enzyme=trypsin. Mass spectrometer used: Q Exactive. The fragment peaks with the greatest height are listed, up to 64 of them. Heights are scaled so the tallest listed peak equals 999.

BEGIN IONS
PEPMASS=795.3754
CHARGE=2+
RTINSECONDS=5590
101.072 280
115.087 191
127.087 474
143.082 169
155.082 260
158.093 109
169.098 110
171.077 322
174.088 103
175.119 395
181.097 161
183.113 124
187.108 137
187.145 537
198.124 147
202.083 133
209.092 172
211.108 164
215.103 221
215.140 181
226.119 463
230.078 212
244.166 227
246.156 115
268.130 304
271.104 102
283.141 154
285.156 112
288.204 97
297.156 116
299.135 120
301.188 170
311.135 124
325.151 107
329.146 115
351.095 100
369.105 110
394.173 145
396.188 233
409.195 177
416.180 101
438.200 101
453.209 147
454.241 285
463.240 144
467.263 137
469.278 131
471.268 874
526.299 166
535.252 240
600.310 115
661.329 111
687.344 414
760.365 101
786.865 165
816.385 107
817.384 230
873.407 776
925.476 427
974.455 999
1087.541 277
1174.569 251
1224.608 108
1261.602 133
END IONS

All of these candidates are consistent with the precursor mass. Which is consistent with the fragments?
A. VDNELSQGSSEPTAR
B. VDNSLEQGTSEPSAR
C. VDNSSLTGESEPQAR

Chosen: C (VDNSSLTGESEPQAR).

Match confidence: confident, 99%
Identified fragments:
974.455 → y9
471.268 → y4
873.407 → y8
187.145 → internal LT-CO
226.119 → internal PQ
687.344 → y6
175.119 → y1
454.241 → y4-NH3
101.072 → imm Q
1087.541 → y10
1174.569 → y11
215.103 → b2
230.078 → internal DN
215.140 → internal LT
786.865 → parent-NH3++
198.124 → internal PQ-CO
187.108 → a2
1261.602 → y12
202.083 → internal NS
311.135 → b3-H2O
297.156 → internal PQA
600.310 → y5
246.156 → y2
329.146 → b3
158.093 → y1-NH3
816.385 → y7
174.088 → internal NS-CO
416.180 → b4